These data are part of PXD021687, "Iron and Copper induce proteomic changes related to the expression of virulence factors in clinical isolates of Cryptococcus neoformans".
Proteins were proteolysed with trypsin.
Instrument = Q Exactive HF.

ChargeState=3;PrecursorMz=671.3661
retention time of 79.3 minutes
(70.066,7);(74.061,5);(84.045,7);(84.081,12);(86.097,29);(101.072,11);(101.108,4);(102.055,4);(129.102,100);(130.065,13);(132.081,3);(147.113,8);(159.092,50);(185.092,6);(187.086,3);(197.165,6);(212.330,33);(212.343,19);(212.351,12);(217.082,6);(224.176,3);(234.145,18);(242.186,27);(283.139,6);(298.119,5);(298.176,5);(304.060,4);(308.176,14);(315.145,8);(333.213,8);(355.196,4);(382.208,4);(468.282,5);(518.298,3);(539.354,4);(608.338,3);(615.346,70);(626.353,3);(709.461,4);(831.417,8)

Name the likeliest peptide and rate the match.
KIPSIGLGTWQSEPGQVSK
Estimated probability: 99%
Lower-ranked matches: none close

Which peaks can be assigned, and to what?
129.102 (y1-H2O); 615.346 (y6); 159.092 (imm W); 86.097 (imm L/I); 242.186 (b2); 234.145 (y2); 308.176 (y6^2+); 84.081 (imm K-NH3); 101.072 (imm Q); 831.417 (y8); 333.213 (y3); 315.145 (internal WQ); 147.113 (y1); 84.045 (imm E-H2O); 70.066 (imm P); 283.139 (internal PGQ); 217.082 (internal SE); 185.092 (internal PS); 74.061 (y1^2+); 298.176 (internal IPS); 468.282 (internal PSIGL); 382.208 (internal PGQV); 539.354 (b5); 101.108 (a1); 709.461 (b7); 102.055 (imm E); 355.196 (internal PSIG); 224.176 (b2-H2O); 518.298 (y5)

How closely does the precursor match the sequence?
The mass error is +1.3 ppm, as the calculated m/z is 671.3652.

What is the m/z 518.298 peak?
The ion observed at m/z 518.298 is y5. It represents the last 5 residues (GQVSK), charge 1+.

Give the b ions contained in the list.
b2, b5 and b7.

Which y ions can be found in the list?
y1, y2, y3, y5, y6 and y8.